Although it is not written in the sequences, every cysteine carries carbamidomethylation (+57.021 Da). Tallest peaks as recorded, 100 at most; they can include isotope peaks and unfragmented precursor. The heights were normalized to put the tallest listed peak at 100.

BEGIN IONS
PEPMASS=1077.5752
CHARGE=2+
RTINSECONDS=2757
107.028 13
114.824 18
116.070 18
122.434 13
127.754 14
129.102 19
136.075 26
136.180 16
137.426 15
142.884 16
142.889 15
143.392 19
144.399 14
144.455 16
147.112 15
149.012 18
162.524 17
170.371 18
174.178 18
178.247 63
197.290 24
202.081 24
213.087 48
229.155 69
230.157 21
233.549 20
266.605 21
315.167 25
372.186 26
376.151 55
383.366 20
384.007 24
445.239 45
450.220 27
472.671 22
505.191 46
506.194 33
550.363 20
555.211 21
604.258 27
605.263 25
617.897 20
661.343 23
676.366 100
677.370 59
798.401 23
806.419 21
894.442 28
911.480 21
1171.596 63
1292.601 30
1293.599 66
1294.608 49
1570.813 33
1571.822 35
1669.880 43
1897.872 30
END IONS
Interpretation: NSIGIVTALNPYIGYKN[+0.9840]STK - fairly confident, 90%
Modifications: deamidation on N17
Elemental formula: C97H156N24O31
Monoisotopic mass: 2153.1368 Da
Mass error: -0.5 ppm
Bonds covered: 10 of 19
Assigned peaks: 129.102: y1-H2O, 136.075: imm(Y), 147.112: y1, 202.081: b2, 315.167: b3, 372.186: b4, 450.220: y4, 798.401: y7, 894.442: y8-NH3, 911.480: y8, 1171.596: y10, 1570.813: y14, 1571.822: y14 iso1, 1669.880: y15

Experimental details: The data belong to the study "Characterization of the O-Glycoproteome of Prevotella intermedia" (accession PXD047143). Source organism: Prevotella intermedia ATCC 25611 = DSM 20706. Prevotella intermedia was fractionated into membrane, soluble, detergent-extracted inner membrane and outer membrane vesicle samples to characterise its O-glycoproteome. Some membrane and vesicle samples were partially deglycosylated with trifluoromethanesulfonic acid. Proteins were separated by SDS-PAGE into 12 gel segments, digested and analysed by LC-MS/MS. Sample conditions: strain: ATCC 25611. Enzymatic digestion was performed using trypsin. What were the spectra measured on? Orbitrap Fusion Lumos.